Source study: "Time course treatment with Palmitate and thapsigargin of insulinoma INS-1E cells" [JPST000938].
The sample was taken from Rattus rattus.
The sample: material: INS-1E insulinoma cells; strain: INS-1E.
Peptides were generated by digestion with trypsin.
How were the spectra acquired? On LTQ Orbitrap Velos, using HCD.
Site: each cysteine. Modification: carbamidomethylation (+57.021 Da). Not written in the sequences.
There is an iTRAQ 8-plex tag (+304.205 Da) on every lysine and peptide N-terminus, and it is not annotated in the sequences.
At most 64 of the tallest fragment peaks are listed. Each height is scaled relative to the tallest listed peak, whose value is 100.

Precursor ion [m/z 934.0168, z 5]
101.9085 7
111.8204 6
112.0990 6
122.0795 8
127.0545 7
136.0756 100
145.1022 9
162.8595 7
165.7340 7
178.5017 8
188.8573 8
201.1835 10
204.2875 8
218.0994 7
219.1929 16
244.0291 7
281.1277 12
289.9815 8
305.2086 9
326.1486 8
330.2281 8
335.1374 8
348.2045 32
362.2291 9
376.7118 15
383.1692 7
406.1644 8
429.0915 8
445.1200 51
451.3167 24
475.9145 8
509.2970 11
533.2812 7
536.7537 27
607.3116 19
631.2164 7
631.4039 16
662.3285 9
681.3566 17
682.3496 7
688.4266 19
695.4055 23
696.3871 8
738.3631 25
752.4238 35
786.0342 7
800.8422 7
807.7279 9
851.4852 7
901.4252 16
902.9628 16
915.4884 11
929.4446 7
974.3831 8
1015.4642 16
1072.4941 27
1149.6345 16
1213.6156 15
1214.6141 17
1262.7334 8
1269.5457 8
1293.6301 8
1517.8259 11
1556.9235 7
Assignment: GFGDGYNGYGGGPGGNYGSGNYNDFGNYNQQPSNYGPM[+15.9949]K [90%]
Mods: oxidation on M38
Explained intensity: 57%
From protein: Isoform A2b of Heterogeneous nuclear ribonucleoproteins A2/B1 (Hnrnpa2b1, A7VJC2-3)
Residues whose order the peaks leave open: G3-D4, Y9-Q31, P32-N34, P37-M38
Marked peaks:
y1: 451.3167
y3: 695.4055
y3²⁺: 348.2045
y4: 752.4238
y4²⁺: 376.7118
y5: 915.4884
y8: 1213.6156
y8²⁺: 607.3116
b1: 362.2291
b2: 509.2970
b4: 681.3566
b5: 738.3631
b6: 901.4252
b7: 1015.4642
b8: 1072.4941
y3-CH4SO: 631.4039
y4-CH4SO: 688.4266
y5-CH4SO: 851.4852
y9-H2O²⁺: 662.3285
int PGGN: 326.1486
int GYN: 335.1374
int YNQ: 406.1644
imm. Y: 136.0756
whole tag: 305.2086
b4 M+1: 682.3496
y8 M+1: 1214.6141